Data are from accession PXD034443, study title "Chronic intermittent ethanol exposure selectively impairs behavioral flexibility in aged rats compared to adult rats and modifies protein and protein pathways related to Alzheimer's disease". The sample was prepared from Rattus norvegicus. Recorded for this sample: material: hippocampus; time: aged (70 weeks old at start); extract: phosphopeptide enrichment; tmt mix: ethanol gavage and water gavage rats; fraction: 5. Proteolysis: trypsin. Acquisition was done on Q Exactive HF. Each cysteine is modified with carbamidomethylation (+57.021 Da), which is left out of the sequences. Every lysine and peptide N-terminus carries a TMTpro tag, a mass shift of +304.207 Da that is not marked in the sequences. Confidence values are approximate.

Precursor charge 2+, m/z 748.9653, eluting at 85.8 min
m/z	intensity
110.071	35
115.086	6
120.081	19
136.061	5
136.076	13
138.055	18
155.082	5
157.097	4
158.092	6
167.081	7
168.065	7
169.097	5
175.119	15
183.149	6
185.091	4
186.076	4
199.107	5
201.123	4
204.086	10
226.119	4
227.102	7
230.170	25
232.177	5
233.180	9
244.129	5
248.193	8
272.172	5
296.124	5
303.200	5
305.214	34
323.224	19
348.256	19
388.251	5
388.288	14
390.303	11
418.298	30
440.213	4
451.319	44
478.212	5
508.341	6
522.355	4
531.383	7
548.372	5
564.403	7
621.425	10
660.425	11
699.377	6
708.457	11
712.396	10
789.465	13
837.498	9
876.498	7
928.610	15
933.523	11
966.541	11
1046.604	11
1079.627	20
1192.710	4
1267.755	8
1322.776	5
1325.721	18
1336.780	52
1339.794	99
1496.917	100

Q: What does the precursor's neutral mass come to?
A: The value is 1495.916 Da, the product of (m/z − 1.00728) and 2.

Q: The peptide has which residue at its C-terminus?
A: Lysine, i.e. K.

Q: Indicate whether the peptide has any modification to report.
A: No, none to report.

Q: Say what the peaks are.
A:
* 451.32 = y1 +K
* 564.40 = y2 +L
* 621.43 = y3 +G
* 708.46 = y4 +S
* 837.50 = y5 +E
* 966.54 = y6 +E
* 1079.63 = y7 +L
* 418.30 = b1 +I
* 531.38 = b2 +L
* 660.43 = b3 +E
* 789.47 = b4 +E
* 876.50 = b5 +S
* 933.52 = b6 +G
* 1046.60 = b7 +L
* 390.30 = a1
* 1496.92 = prec
* 305.21 = tag ion

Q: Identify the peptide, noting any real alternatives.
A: ILEESGLK
Reliability: 0.99

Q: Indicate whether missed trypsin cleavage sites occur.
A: No, none.